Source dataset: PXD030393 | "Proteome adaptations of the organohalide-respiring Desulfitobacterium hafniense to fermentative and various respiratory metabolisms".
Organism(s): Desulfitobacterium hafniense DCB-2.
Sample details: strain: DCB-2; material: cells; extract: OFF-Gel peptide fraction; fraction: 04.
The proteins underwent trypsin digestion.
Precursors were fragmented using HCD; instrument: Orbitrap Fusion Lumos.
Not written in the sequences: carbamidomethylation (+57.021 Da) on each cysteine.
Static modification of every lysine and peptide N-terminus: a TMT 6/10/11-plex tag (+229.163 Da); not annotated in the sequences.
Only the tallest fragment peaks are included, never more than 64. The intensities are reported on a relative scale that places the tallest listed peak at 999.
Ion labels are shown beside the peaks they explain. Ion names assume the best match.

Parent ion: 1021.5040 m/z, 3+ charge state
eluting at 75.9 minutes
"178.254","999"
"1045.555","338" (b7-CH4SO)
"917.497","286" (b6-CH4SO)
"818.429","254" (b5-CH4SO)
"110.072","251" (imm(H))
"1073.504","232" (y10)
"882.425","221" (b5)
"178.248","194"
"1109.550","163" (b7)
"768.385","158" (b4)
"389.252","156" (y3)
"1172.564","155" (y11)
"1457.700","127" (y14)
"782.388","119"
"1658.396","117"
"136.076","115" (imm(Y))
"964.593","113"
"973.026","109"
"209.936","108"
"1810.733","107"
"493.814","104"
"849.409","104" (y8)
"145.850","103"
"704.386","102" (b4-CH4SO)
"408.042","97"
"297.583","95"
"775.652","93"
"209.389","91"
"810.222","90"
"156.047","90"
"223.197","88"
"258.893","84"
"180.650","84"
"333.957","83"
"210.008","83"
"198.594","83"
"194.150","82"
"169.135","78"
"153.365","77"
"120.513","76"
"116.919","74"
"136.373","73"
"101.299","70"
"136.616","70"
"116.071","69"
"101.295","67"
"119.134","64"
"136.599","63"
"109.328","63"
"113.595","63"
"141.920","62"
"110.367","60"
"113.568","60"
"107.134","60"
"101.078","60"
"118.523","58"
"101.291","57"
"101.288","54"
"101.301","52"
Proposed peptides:
1) M(ox)YVENVQPVYHAVDVHSSNGSDLTR - 90%
Modifications: oxidation on M1 | Molecular formula: C129[13C]4H205N36[15N]O44S | Calculated mass: 3061.4766 Da | Precursor mass error: +4.4 ppm | Bond coverage: 8 of 24 | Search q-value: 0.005 | Stretches of unproven order: M1-E4, V6-Q7, P8-H11, A12-D14, H16-S17, S18-D22, L23-R25